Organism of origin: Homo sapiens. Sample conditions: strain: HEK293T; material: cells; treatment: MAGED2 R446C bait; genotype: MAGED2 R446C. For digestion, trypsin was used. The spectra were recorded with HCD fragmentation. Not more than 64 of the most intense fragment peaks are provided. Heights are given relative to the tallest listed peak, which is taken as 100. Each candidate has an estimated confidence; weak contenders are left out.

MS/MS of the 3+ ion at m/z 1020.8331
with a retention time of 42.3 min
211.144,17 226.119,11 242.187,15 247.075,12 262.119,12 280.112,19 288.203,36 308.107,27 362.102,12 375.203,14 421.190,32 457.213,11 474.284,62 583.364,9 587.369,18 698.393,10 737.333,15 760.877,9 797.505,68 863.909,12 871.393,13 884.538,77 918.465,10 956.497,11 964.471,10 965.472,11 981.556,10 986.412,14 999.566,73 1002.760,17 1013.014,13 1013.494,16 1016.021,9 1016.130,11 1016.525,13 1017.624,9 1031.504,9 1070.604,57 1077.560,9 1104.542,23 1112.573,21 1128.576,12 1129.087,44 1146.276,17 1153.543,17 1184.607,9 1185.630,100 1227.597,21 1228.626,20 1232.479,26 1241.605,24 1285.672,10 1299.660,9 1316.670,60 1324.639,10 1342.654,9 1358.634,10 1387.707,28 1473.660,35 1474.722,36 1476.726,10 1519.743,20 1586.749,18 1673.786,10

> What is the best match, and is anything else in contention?
KIPLMN[Deamidated]GEEVDMDLSAMDADSPLLWIR [0.99]

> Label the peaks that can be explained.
[(211.144, "internal-IP"), (242.187, "b2"), (247.075, "internal-MN[Deamidated]"), (288.203, "y2"), (362.102, "internal-DMD"), (457.213, "internal-PLMN[Deamidated]"), (474.284, "y3"), (583.364, "b5"), (587.369, "y4"), (698.393, "b6"), (737.333, "b13^2+"), (797.505, "y6"), (863.909, "b16-18^2+"), (884.538, "y7"), (981.556, "y8-18"), (999.566, "y8"), (1013.494, "b9"), (1070.604, "y9"), (1112.573, "b10"), (1153.543, "y20^2+"), (1185.630, "y10"), (1227.597, "b11"), (1316.670, "y11"), (1358.634, "b12"), (1387.707, "y12"), (1473.660, "b13"), (1586.749, "b14"), (1673.786, "b15")]

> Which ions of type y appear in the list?
y2, y3, y4, y6, y7, y8, y9, y10, y11, y12 and y20.

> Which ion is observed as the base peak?
mz=1185.630; ion=y10; description=the last 10 residues (DADSPLLWIR), charge 1+

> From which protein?
Transcription initiation factor TFIID subunit 2 (TAF2, Q6P1X5), residues 603 to 629.